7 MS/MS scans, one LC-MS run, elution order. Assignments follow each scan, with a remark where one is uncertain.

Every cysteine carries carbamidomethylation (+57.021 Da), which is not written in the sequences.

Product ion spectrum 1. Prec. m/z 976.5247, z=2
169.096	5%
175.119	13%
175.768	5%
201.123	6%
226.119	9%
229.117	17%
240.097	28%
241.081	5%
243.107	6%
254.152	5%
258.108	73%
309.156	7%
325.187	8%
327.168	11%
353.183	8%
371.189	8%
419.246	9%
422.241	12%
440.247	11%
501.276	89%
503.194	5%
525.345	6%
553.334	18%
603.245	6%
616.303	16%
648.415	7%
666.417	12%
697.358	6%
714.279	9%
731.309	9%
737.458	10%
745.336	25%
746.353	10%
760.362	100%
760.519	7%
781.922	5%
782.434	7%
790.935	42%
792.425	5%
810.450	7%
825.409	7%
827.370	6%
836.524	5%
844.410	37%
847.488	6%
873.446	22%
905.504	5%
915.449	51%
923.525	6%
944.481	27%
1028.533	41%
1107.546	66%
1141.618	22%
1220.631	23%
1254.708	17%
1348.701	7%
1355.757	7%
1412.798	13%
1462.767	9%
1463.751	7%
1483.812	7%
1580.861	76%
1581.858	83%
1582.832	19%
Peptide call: EQIPAGTLLLAVEDPQTR isolated at M+1 (high, 99%)
Ion assignments:
169.096	5% int. PA
175.119	13% y1
175.768	5% ?
201.123	6% int. VE-CO
226.119	9% int. PQ
229.117	17% int. VE
240.097	28% b2-H2O
241.081	5% b2-NH3
243.107	6% ?
254.152	5% ?
258.108	73% b2
309.156	7% int. PQT-H2O
325.187	8% ?
327.168	11% int. PQT
353.183	8% b3-H2O
371.189	8% b3
419.246	9% ?
422.241	12% ?
440.247	11% int. PAGTL
501.276	89% y4
503.194	5% ?
525.345	6% ?
553.334	18% int. PAGTLL
603.245	6% ?
616.303	16% y5
648.415	7% ?
666.417	12% ?
697.358	6% b7
714.279	9% ?
731.309	9% ?
737.458	10% ?
745.336	25% y6
746.353	10% ?
760.362	100% ?
760.519	7% ?
781.922	5% y15-H2O++
782.434	7% y15-NH3++
790.935	42% y15++
792.425	5% b8-H2O
810.450	7% b8
825.409	7% ?
827.370	6% ?
836.524	5% ?
844.410	37% y7
847.488	6% y16++
873.446	22% ?
905.504	5% b9-H2O
915.449	51% y8
923.525	6% b9
944.481	27% ?
1028.533	41% y9
1107.546	66% ?
1141.618	22% y10
1220.631	23% ?
1254.708	17% y11
1348.701	7% ?
1355.757	7% y12
1412.798	13% y13
1462.767	9% ?
1463.751	7% ?
1483.812	7% y14
1580.861	76% y15
1581.858	83% y15 iso1
1582.832	19% ?

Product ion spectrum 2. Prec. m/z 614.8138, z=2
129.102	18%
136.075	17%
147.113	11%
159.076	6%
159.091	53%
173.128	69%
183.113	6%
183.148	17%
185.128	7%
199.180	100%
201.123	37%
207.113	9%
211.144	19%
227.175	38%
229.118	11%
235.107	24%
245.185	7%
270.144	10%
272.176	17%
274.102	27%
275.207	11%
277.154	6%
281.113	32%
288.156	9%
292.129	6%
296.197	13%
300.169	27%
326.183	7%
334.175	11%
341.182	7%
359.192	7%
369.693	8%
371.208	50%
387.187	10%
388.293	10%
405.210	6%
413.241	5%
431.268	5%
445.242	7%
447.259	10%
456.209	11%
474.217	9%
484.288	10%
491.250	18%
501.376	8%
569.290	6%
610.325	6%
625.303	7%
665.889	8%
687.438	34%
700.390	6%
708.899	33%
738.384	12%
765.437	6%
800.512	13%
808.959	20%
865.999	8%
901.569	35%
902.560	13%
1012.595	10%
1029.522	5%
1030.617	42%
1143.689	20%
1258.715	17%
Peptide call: YAVLYQPLFD (medium, 80%); or something unlisted (very low, 20%)
Ion assignments:
129.102	18% ?
136.075	17% immonium Y
147.113	11% ?
159.076	6% ?
159.091	53% ?
173.128	69% ?
183.113	6% ?
183.148	17% ?
185.128	7% ?
199.180	100% ?
201.123	37% ?
207.113	9% a2
211.144	19% ?
227.175	38% ?
229.118	11% ?
235.107	24% b2
245.185	7% ?
270.144	10% ?
272.176	17% ?
274.102	27% ?
275.207	11% ?
277.154	6% ?
281.113	32% y2
288.156	9% ?
292.129	6% ?
296.197	13% ?
300.169	27% ?
326.183	7% ?
334.175	11% b3
341.182	7% ?
359.192	7% ?
369.693	8% ?
371.208	50% ?
387.187	10% ?
388.293	10% ?
405.210	6% ?
413.241	5% ?
431.268	5% ?
445.242	7% ?
447.259	10% b4
456.209	11% ?
474.217	9% ?
484.288	10% ?
491.250	18% y4
501.376	8% ?
569.290	6% ?
610.325	6% b5
625.303	7% ?
665.889	8% ?
687.438	34% ?
700.390	6% ?
708.899	33% ?
738.384	12% b6
765.437	6% ?
800.512	13% ?
808.959	20% ?
865.999	8% ?
901.569	35% ?
902.560	13% ?
1012.595	10% ?
1029.522	5% ?
1030.617	42% ?
1143.689	20% ?
1258.715	17% ?

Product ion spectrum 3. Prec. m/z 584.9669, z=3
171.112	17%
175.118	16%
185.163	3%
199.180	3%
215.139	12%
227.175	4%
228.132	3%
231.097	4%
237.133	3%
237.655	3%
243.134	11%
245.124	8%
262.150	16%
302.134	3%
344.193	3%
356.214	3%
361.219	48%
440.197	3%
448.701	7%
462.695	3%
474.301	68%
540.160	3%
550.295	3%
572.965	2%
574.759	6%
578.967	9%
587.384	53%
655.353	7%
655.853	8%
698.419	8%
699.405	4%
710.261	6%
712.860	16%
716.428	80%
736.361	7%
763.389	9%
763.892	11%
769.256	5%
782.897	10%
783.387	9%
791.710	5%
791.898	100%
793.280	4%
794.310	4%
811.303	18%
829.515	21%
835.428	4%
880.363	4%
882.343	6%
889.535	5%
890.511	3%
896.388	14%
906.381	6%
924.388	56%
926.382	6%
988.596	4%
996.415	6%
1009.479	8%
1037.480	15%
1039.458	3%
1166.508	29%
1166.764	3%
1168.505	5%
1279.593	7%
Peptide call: GLGTDEDTLIEILVSR and a sodium ion in place of a proton (+21.982 Da), position not fixed by the fragments (fairly high, 90%)
Ion assignments:
171.112	17% b2
175.118	16% y1
185.163	3% ?
199.180	3% int. LI-CO
215.139	12% int. TL
227.175	4% int. LI
228.132	3% b3
231.097	4% ?
237.133	3% ?
237.655	3% y4++
243.134	11% int. IE
245.124	8% y2-NH3
262.150	16% y2
302.134	3% ?
344.193	3% y3-NH3
356.214	3% int. LIE
361.219	48% y3
440.197	3% ?
448.701	7% ?
462.695	3% ?
474.301	68% y4
540.160	3% ?
550.295	3% ?
572.965	2% ?
574.759	6% ?
578.967	9% prec-H2O+++
587.384	53% y5
655.353	7% y11++
655.853	8% y11++ iso1
698.419	8% y6-H2O
699.405	4% y6-NH3
710.261	6% b7
712.860	16% y12++
716.428	80% y6
736.361	7% ?
763.389	9% y13++
763.892	11% y13++ iso1
769.256	5% ?
782.897	10% y14-H2O++
783.387	9% y14-NH3++
791.710	5% ?
791.898	100% y14++
793.280	4% ?
794.310	4% ?
811.303	18% b8
829.515	21% y7
835.428	4% ?
880.363	4% ?
882.343	6% ?
889.535	5% ?
890.511	3% ?
896.388	14% a9
906.381	6% b9-H2O
924.388	56% b9
926.382	6% ?
988.596	4% ?
996.415	6% ?
1009.479	8% a10
1037.480	15% b10
1039.458	3% ?
1166.508	29% b11
1166.764	3% ?
1168.505	5% ?
1279.593	7% b12

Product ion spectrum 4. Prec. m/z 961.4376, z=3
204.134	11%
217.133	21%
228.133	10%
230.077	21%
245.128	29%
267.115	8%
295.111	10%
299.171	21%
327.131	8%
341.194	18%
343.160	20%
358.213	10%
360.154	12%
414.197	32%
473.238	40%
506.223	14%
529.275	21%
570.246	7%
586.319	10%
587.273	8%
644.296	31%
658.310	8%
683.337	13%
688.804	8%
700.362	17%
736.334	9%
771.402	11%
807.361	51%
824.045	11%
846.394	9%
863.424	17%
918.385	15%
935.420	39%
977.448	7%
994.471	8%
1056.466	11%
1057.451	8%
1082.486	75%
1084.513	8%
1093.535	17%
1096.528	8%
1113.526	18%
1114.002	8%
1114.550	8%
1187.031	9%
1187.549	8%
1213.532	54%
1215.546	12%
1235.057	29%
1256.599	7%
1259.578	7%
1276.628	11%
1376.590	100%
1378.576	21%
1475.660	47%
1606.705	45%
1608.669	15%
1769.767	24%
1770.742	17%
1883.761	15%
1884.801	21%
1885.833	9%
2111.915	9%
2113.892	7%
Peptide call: AINDPFIDLNYMVYMFQYDSTHGK (high, 99%)
Ion assignments:
204.134	11% y2
217.133	21% int. PF-CO
228.133	10% int. IN
230.077	21% int. ND
245.128	29% int. PF
267.115	8% int. YM-CO
295.111	10% int. YM
299.171	21% b3
327.131	8% int. NDP
341.194	18% y3
343.160	20% int. IND
358.213	10% int. PFI
360.154	12% int. DPF
414.197	32% b4
473.238	40% int. DPFI
506.223	14% int. DLNY
529.275	21% y5
570.246	7% ?
586.319	10% int. PFIDL
587.273	8% ?
644.296	31% y6
658.310	8% b6
683.337	13% ?
688.804	8% y11++
700.362	17% int. PFIDLN
736.334	9% ?
771.402	11% b7
807.361	51% y7
824.045	11% ?
846.394	9% ?
863.424	17% ?
918.385	15% y8-NH3
935.420	39% y8
977.448	7% ?
994.471	8% ?
1056.466	11% y17++
1057.451	8% ?
1082.486	75% y9
1084.513	8% ?
1093.535	17% ?
1096.528	8% b10-NH3
1113.526	18% ?
1114.002	8% ?
1114.550	8% ?
1187.031	9% ?
1187.549	8% ?
1213.532	54% y10
1215.546	12% ?
1235.057	29% y20++
1256.599	7% ?
1259.578	7% b11-NH3
1276.628	11% b11
1376.590	100% y11
1378.576	21% ?
1475.660	47% y12
1606.705	45% y13
1608.669	15% ?
1769.767	24% y14
1770.742	17% ?
1883.761	15% ?
1884.801	21% ?
1885.833	9% ?
2111.915	9% y17
2113.892	7% ?

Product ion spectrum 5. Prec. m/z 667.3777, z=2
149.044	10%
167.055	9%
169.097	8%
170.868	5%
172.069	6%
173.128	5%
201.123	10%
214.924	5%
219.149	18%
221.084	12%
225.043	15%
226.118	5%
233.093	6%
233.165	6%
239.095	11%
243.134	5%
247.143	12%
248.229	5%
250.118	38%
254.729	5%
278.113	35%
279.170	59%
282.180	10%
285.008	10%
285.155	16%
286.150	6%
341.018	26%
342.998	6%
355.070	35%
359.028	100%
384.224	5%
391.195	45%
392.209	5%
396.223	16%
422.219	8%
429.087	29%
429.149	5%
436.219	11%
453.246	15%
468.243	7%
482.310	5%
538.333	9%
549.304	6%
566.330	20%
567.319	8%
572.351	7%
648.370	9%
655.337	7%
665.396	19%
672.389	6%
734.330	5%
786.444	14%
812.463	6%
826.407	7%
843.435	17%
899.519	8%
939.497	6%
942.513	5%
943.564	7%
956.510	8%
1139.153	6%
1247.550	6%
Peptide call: NYLPAINGIVFL (medium, 80%); or something unlisted (very low, 20%)
Ion assignments:
149.044	10% ?
167.055	9% ?
169.097	8% ?
170.868	5% ?
172.069	6% ?
173.128	5% ?
201.123	10% ?
214.924	5% ?
219.149	18% ?
221.084	12% ?
225.043	15% ?
226.118	5% ?
233.093	6% ?
233.165	6% ?
239.095	11% ?
243.134	5% ?
247.143	12% ?
248.229	5% ?
250.118	38% a2
254.729	5% ?
278.113	35% b2
279.170	59% y2
282.180	10% int. LPA
285.008	10% ?
285.155	16% int. ING
286.150	6% ?
341.018	26% ?
342.998	6% ?
355.070	35% ?
359.028	100% ?
384.224	5% int. NGIV
391.195	45% b3
392.209	5% ?
396.223	16% int. PAIN
422.219	8% ?
429.087	29% ?
429.149	5% ?
436.219	11% ?
453.246	15% int. PAING
468.243	7% ?
482.310	5% ?
538.333	9% ?
549.304	6% ?
566.330	20% int. PAINGI
567.319	8% ?
572.351	7% ?
648.370	9% ?
655.337	7% b6-NH3
665.396	19% ?
672.389	6% ?
734.330	5% ?
786.444	14% ?
812.463	6% ?
826.407	7% b8-NH3
843.435	17% b8
899.519	8% ?
939.497	6% b9-NH3
942.513	5% ?
943.564	7% y9
956.510	8% b9
1139.153	6% ?
1247.550	6% ?

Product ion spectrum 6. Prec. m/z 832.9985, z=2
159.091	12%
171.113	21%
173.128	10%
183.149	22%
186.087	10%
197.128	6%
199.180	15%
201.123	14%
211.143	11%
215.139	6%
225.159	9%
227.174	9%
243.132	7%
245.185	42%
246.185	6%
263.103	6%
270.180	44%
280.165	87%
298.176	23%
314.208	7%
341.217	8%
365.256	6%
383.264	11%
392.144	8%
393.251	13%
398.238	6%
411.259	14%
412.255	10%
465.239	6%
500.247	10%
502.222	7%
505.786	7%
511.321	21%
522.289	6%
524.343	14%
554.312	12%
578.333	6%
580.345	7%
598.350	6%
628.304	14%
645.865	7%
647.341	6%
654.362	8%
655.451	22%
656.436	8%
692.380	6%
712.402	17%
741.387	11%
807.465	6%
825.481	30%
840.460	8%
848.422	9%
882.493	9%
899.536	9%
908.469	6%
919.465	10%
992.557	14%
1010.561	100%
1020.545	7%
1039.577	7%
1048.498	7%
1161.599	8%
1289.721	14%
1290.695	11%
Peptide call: VAVLGASGGIGQPLSLLL (high, 99%)
Ion assignments:
159.091	12% ?
171.113	21% b2
173.128	10% int. LS-CO
183.149	22% int. PL-CO
186.087	10% int. GQ
197.128	6% ?
199.180	15% ?
201.123	14% int. LS
211.143	11% int. PL
215.139	6% ?
225.159	9% ?
227.174	9% y2-H2O
243.132	7% ?
245.185	42% y2
246.185	6% ?
263.103	6% ?
270.180	44% b3
280.165	87% int. PLS-H2O
298.176	23% int. PLS
314.208	7% int. LSL
341.217	8% int. AVLG
365.256	6% b4-H2O
383.264	11% b4
392.144	8% ?
393.251	13% ?
398.238	6% ?
411.259	14% int. PLSL
412.255	10% ?
465.239	6% ?
500.247	10% ?
502.222	7% ?
505.786	7% ?
511.321	21% b6
522.289	6% ?
524.343	14% int. PLSLL
554.312	12% ?
578.333	6% ?
580.345	7% b7-H2O
598.350	6% b7
628.304	14% ?
645.865	7% ?
647.341	6% ?
654.362	8% ?
655.451	22% ?
656.436	8% ?
692.380	6% ?
712.402	17% b9
741.387	11% ?
807.465	6% b10-H2O
825.481	30% b10
840.460	8% ?
848.422	9% ?
882.493	9% b11
899.536	9% ?
908.469	6% ?
919.465	10% ?
992.557	14% b12-H2O
1010.561	100% b12
1020.545	7% ?
1039.577	7% ?
1048.498	7% ?
1161.599	8% ?
1289.721	14% b15-H2O
1290.695	11% b15-NH3

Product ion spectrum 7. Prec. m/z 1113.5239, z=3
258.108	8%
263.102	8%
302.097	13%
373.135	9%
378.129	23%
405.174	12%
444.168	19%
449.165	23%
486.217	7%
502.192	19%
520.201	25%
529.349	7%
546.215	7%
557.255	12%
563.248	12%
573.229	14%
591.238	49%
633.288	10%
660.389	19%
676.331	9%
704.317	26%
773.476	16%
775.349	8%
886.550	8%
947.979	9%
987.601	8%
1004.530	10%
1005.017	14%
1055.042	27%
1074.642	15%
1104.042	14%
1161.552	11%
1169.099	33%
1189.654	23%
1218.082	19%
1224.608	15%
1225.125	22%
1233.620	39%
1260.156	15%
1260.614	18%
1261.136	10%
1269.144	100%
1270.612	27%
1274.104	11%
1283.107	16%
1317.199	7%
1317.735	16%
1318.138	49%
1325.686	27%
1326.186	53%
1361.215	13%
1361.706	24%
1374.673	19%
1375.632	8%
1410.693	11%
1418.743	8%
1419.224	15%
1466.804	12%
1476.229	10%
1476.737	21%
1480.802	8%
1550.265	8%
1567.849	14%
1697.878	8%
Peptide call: AAFDDAIAELDTLS(ph)EESYKDSTLIMQLLR (fairly high, 90%)
Ion assignments:
258.108	8% ?
263.102	8% int. FD
302.097	13% int. DDA
373.135	9% ?
378.129	23% int. FDD
405.174	12% b4
444.168	19% ?
449.165	23% int. AFDD
486.217	7% ?
502.192	19% b5-H2O
520.201	25% b5
529.349	7% y4
546.215	7% ?
557.255	12% ?
563.248	12% a6
573.229	14% b6-H2O
591.238	49% b6
633.288	10% ?
660.389	19% y5
676.331	9% a7
704.317	26% b7
773.476	16% y6
775.349	8% b8
886.550	8% y7
947.979	9% y16-H3PO4++
987.601	8% y8
1004.530	10% y17-H3PO4++
1005.017	14% ?
1055.042	27% y18-H3PO4++
1074.642	15% y9
1104.042	14% y18++
1161.552	11% y19++
1169.099	33% y20-H3PO4++
1189.654	23% y10
1218.082	19% y20++
1224.608	15% ?
1225.125	22% ?
1233.620	39% y21-H3PO4++
1260.156	15% ?
1260.614	18% ?
1261.136	10% ?
1269.144	100% y22-H3PO4++
1270.612	27% ?
1274.104	11% y21-NH3++
1283.107	16% ?
1317.199	7% ?
1317.735	16% y11
1318.138	49% y22++
1325.686	27% y23-H3PO4++
1326.186	53% y23-H3PO4++ iso1
1361.215	13% y24-H3PO4++
1361.706	24% y24-H3PO4++ iso1
1374.673	19% y23++
1375.632	8% ?
1410.693	11% ?
1418.743	8% y25-H3PO4++
1419.224	15% ?
1466.804	12% ?
1476.229	10% y26-H3PO4++
1476.737	21% y26-H3PO4++ iso1
1480.802	8% y12
1550.265	8% ?
1567.849	14% y13
1697.878	8% ?

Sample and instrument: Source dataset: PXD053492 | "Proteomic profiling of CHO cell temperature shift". The sample material stems from Cricetulus griseus. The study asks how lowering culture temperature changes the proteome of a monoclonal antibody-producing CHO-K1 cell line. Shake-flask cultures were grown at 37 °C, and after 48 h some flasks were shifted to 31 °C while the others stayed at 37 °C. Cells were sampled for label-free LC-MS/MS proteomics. Recorded for this sample: strain: CHO-K1 (monoclonal antibody producing); material: cells; medium: SFM-II; treatment: temperature shift to 31 °C. Protease: trypsin. The mass spectrometer used was Orbitrap Eclipse, with HCD as the fragmentation method.